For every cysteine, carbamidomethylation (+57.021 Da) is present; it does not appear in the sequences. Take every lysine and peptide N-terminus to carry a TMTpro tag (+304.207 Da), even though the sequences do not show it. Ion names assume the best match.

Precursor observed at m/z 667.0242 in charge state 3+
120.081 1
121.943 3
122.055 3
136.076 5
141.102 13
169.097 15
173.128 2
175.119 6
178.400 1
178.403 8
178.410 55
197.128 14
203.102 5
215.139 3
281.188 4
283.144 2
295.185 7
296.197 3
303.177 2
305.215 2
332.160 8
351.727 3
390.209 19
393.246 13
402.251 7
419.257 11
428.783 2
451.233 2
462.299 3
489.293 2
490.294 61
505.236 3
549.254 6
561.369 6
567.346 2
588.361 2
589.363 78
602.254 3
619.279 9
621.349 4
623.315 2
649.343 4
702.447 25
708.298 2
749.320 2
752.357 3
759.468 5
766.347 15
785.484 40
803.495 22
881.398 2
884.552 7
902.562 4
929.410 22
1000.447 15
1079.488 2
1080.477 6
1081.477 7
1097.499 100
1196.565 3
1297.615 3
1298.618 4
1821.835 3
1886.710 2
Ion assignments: {"y1": 175.12, "y2": 303.18, "y3": 390.21, "y4": 505.24, "y5": 619.28, "y6": 766.35, "y7": 929.41, "y8": 1000.45, "y9": 1097.50, "y9++": 549.25, "y10": 1196.57, "y11": 1297.62, "b1": 419.26, "b2": 490.29, "b3": 589.36, "b4": 702.45, "b5": 803.50, "b6": 902.56, "y5-NH3": 602.25, "y6-NH3": 749.32, "y9-H2O": 1079.49, "y9-NH3": 1080.48, "b5-H2O": 785.48, "b6-H2O": 884.55, "a2": 462.30, "a3": 561.37, "internal-PA-CO": 141.10, "internal-PA": 169.10, "internal-VP": 197.13, "internal-IT": 215.14, "internal-PAY": 332.16, "internal-PAYFND": 708.30, "immonium F": 120.08, "immonium Y": 136.08, "cleaved tag": 305.22, "y9-NH3 isotope": 1081.48, "y11 isotope": 1298.62}
Rank 1: NAVITVPAYFNDSQR
Probability: 0.99
Calculated mass: 1998.0495 Da
Intensity explained: 79%
Residues whose order the peaks leave open: none

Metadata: The specimen is from Homo sapiens. Sample conditions: strain: HCT116; material: cell lysate; extract: soluble fraction after 48-58 °C heat gradient; multiplexed treatments: water control, O-acetyl-ADP-ribose, ADP-ribose, nicotinamide, NAD, AMP (1 mM each). Protein cleavage by trypsin. The spectra come from Orbitrap Fusion Lumos, and fragmentation was by HCD.